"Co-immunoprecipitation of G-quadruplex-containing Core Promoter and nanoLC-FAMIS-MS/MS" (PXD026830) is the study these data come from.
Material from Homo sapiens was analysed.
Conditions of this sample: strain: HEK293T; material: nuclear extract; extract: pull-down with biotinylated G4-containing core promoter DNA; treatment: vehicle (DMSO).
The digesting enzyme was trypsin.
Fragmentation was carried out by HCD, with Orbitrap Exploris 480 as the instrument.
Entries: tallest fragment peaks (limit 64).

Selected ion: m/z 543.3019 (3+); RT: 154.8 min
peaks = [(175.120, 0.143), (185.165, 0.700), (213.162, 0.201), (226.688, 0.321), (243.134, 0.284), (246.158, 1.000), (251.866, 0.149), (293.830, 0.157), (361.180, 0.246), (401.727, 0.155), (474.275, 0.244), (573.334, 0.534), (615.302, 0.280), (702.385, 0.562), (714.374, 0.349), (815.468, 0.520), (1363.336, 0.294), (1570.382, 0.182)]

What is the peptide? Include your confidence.
VIEASDVVLEVLDAR
Conf.: 99%

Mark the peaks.
175.120 -> y1 | 185.165 -> a2 | 213.162 -> b2 | 243.134 -> int. IE | 246.158 -> y2 | 361.180 -> y3 | 474.275 -> y4 | 573.334 -> y5 | 615.302 -> b6 | 702.385 -> y6 | 714.374 -> b7 | 815.468 -> y7

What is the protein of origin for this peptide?
Guanine nucleotide-binding protein-like 3 (GNL3, Q9BVP2), residues 137 to 151.

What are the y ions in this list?
y1, y2, y3, y4, y5, y6 and y7.